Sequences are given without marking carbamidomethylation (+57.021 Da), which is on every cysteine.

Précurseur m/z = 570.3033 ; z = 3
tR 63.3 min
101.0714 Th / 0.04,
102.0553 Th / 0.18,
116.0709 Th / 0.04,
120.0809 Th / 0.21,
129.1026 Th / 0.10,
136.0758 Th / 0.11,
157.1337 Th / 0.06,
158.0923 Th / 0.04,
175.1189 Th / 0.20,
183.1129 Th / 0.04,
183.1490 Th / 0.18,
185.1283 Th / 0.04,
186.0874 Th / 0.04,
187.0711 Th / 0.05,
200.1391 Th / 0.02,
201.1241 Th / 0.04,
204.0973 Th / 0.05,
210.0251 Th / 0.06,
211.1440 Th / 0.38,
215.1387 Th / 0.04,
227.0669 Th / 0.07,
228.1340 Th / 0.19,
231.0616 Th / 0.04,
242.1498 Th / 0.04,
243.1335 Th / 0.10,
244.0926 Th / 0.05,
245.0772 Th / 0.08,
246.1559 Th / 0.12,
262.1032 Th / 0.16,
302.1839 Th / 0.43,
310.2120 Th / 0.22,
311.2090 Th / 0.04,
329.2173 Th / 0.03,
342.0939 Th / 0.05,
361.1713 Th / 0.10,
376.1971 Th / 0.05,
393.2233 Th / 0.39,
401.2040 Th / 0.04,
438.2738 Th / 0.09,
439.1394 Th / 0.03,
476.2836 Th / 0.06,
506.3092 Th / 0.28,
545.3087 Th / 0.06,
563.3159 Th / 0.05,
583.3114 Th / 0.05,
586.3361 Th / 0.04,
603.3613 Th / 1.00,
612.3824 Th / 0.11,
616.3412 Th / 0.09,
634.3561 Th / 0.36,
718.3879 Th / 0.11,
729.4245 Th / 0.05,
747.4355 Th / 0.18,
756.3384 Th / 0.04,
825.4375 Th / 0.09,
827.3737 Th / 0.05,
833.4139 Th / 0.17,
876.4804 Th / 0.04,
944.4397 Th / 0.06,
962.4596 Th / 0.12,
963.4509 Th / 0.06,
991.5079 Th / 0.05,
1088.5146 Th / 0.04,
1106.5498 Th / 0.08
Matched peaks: 175.12 y1+ +R, 246.16 y2+ +A, 393.22 y3+ +F, 506.31 y4+ +L, 603.36 y5+ +P, 302.18 y5++, 718.39 y6+ +D, 833.41 y7+ +D, 962.46 y8+ +E, 329.22 b3+ +KSI, 476.28 b4+ +F, 563.32 b5+ +S, 634.36 b6+ +A, 747.44 b7+ +L, 876.48 b8+ +E, 991.51 b9+ +D, 158.09 y1-NH3+, 376.20 y3-NH3+, 586.34 y5-NH3+, 944.44 y8-H2O+, 311.21 b3-H2O+, 545.31 b5-H2O+, 616.34 b6-H2O+, 729.42 b7-H2O+, 1088.51 b10-H2O+, 157.13 AL-CO internal, 183.11 SI-H2O internal, 183.15 PL-CO internal, 185.13 AL internal, 201.12 SI internal, 211.14 PL internal, 215.14 LE-CO internal, 227.07 ED-H2O internal, 231.06 DD internal, 243.13 LE internal, 245.08 ED internal, 401.20 SALE internal, 102.06 Imm-E, 120.08 Imm-F
Rank 1: KSIFSALEDDPLFAR
Probability: 0.99
Formula: C78H121N19O24 | Calculated monoisotopic mass: 1707.8832 Da | Backbone bonds with an ion: 12 of 14 | Species: Felis catus | Precursor neutral mass: 1707.888 Da | Order taken from the database: K1-I3

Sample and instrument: Sample species: Felis catus. Kidney amyloid fibrils extracted by collagenase digestion, Tris-EDTA homogenisation and water extraction; urea/DTT solubilised, alkylated, trypsin digested, C18 cleanup; nanoLC C18 70 min gradient, Q Exactive positive mode, top-10 HCD DDA. The proteins were cleaved with trypsin. For these measurements the instrument was Q Exactive and fragmentation was done by HCD.